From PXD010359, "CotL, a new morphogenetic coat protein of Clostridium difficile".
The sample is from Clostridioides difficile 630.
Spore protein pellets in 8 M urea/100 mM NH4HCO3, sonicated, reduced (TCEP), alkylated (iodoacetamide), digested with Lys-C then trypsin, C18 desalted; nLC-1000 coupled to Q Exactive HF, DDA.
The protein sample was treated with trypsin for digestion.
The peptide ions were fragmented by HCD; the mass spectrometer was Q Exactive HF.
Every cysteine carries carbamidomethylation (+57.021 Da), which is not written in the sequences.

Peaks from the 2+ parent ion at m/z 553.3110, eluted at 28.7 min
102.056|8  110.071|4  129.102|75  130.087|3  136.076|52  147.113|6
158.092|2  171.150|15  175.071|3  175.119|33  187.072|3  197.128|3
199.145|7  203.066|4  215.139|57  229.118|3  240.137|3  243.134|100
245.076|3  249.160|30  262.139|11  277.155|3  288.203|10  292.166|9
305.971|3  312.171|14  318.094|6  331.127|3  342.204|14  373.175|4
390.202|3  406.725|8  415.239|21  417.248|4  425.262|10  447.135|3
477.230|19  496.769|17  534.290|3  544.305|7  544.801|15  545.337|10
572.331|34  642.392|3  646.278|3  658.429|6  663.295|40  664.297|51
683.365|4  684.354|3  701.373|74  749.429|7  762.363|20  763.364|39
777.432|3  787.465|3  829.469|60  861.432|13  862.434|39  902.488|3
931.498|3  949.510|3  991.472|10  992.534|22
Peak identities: 175.12: y1 +R, 425.26: y3 +LH, 572.33: y4 +F, 701.37: y5 +E, 829.47: y6 +K, 415.24: y6++, 992.53: y7 +Y, 496.77: y7++, 277.16: b2 +IY, 534.29: b4 +KE, 931.50: b7 +FLH, 158.09: y1-NH3, 683.37: y5-H2O, 684.35: y5-NH3, 406.73: y6-NH3++, 249.16: a2, 544.31: p-H2O++, 544.80: p-NH3++, 390.20: int EFL, 102.06: imm. E, 110.07: imm. H, 136.08: imm. Y
Proposed sequence: IYKEFLHR (confident, 99%)
Calculated mass: 1104.6080 Da
Bond coverage: 6 of 7
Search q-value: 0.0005
Taxon: Clostridioides difficile
Residues the ladder does not order: L6-H7